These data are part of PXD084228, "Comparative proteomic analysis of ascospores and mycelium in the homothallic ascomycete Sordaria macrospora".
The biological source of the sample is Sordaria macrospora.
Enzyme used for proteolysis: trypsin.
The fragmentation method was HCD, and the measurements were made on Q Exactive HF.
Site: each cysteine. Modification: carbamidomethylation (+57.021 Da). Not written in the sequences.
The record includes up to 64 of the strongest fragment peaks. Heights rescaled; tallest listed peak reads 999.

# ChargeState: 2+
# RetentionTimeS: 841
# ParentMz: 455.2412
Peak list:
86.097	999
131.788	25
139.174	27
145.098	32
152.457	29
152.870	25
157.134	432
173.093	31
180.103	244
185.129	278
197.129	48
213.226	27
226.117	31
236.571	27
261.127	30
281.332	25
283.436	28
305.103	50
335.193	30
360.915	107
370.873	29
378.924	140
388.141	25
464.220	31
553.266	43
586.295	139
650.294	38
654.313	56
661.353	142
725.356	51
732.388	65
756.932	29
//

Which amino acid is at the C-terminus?
The residue is lysine (K).

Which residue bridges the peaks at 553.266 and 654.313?
The two peaks differ by 101.047; this matches threonine (T), residue mass 101.048.

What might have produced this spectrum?
LAATAM[Oxidation]TSK - 0.99

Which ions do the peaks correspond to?
86.097 immonium L/I; 157.134 a2; 185.129 b2; 661.353 y7-CH4SO; 732.388 y8-CH4SO; 654.313 y6; 725.356 y7; 553.266 y5; 145.098 int AT-CO; 173.093 int AT; 464.220 y4-H2O; 335.193 y3

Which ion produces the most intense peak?
At m/z 86.097 the ion is immonium L/I, which denotes the immonium ion of leucine or isoleucine.